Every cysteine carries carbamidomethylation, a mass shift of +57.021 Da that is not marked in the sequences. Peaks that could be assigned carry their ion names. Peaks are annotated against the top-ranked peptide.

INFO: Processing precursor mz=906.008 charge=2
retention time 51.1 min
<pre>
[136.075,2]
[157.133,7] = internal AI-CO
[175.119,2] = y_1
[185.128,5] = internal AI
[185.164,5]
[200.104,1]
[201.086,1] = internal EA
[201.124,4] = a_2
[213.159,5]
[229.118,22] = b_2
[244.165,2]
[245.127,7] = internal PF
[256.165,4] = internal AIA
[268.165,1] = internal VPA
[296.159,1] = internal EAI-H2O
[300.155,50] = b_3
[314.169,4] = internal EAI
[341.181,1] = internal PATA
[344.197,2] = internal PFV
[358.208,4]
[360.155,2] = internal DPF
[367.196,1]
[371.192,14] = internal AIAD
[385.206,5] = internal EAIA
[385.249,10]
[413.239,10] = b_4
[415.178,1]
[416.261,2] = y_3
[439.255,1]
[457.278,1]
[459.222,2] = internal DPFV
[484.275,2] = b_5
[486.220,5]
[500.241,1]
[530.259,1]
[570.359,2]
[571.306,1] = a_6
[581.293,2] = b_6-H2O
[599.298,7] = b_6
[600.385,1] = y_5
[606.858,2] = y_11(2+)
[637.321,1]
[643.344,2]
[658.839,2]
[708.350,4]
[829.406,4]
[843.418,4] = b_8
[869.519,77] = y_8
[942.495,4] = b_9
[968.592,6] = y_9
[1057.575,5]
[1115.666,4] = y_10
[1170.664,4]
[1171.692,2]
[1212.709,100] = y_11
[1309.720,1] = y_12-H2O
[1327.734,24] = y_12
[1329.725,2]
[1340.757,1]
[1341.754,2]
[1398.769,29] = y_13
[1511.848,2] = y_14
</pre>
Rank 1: VEAIADPFVPATAILQR
Conf.: high
Modified residues: none | Calculated monoisotopic mass: 1809.9989 Da | Bond coverage: 11 of 16 | Species: Nezara viridula | Order taken from the database: V1-E2, P10-T12, A13-I14, L15-Q16

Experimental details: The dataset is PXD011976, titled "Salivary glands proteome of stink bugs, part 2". organism=Nezara viridula. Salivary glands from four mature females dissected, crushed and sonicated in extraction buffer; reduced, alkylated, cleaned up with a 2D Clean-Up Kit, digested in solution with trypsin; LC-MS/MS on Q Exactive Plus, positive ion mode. Sample conditions: material: salivary glands; sex and stage: mature female; extract: soluble protein extract, trypsin digest. For digestion, trypsin was used. Measurements were performed with Q Exactive Plus as the instrument.